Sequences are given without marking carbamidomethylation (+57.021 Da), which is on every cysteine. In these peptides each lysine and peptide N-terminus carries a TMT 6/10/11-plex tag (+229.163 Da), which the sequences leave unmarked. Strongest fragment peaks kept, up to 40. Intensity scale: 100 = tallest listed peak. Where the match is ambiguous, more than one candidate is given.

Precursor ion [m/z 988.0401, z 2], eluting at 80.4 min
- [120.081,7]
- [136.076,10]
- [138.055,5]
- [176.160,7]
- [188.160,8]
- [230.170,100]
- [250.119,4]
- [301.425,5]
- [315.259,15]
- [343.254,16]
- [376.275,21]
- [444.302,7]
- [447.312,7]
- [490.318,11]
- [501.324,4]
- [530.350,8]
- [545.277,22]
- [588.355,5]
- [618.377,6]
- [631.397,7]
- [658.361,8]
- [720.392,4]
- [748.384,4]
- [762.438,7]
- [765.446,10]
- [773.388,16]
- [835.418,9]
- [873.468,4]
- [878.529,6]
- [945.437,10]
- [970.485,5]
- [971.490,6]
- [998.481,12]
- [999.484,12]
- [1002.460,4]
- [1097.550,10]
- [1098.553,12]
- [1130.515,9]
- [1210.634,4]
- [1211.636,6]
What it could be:
- LTGSCSYVIFQNK [99%]
Formula: C83[13C]8H145N19[15N]2O25S | Theoretical neutral mass: 1974.0650 Da | Error: +0.3 ppm | Share of listed intensity explained: 68% | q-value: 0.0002 | Protein match: von Willebrand factor (Vwf, Q8CIZ8) | Protein positions: 1968-1980 | Measured neutral mass: 1974.066 Da | Order not fixed by the main ion series: none
Peak assignments: y1 = 376.275 | y2 = 490.318 | y3 = 618.377 | y4 = 765.446 | y5 = 878.529 | b1 = 343.254 | b2 = 444.302 | b3 = 501.324 | b4 = 588.355 | b5 = 748.384 | b6 = 835.418 | b7 = 998.481 | b8 = 1097.550 | b9 = 1210.634 | a1 = 315.259 | a5 = 720.392 | a7 = 970.485 | imm. F = 120.081 | imm. Y = 136.076 | tag ion = 230.170 | a7 isotope = 971.490 | b7 isotope = 999.484 | b8 isotope = 1098.553

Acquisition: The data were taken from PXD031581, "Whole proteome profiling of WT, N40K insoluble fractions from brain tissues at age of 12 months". Source species: Mus musculus. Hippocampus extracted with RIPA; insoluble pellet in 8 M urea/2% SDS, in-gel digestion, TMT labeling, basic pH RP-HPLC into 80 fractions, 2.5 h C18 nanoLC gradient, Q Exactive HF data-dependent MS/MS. Sample conditions: run type: fraction series; material: hippocampus; time: 12 months of age; extract: RIPA-insoluble fraction (8 M urea, 2% SDS); tmt mix: wild type and N40K transgenic; fraction: 30. The proteins had been digested by trypsin. Spectra were recorded on Q Exactive HF using HCD fragmentation.